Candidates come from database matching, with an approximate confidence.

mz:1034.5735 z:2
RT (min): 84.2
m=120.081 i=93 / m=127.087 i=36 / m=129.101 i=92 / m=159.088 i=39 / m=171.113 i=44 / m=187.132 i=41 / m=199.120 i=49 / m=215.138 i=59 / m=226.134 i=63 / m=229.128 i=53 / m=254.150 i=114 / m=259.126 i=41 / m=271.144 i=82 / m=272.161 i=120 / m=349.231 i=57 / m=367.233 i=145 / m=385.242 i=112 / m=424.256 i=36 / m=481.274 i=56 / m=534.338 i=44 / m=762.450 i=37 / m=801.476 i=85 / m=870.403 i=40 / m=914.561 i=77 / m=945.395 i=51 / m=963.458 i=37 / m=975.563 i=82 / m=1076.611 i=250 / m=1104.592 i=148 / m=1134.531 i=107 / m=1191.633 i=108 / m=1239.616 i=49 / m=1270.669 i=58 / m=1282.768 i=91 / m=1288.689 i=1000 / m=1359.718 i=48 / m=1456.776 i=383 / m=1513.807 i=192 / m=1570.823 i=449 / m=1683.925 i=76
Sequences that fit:
  GLTLLGGPAPN(+0.98)TGAALEFVLR, 99%
Calculated mass: 2067.1364 Da; Mass error: -1.9 ppm; Cleavages seen: 12 of 20; Neutral mass: 2067.132 Da; Order not shown by the fragments: G1-L2, G13-E17, F18-R21
Peak assignments: y4 (534.34), y9 (975.56), y10 (1076.61), y11 (1191.63), y12 (1288.69), y13 (1359.72), y14 (1456.78), y15 (1513.81), y16 (1570.82), y17 (1683.93), b2 (171.11), b3 (272.16), b4 (385.24), y12-H2O (1270.67), b3-H2O (254.15), b4-H2O (367.23), b9-H2O (762.45), int(LT) (215.14), Imm-F (120.08)

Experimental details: Proteins were subjected to digestion with trypsin.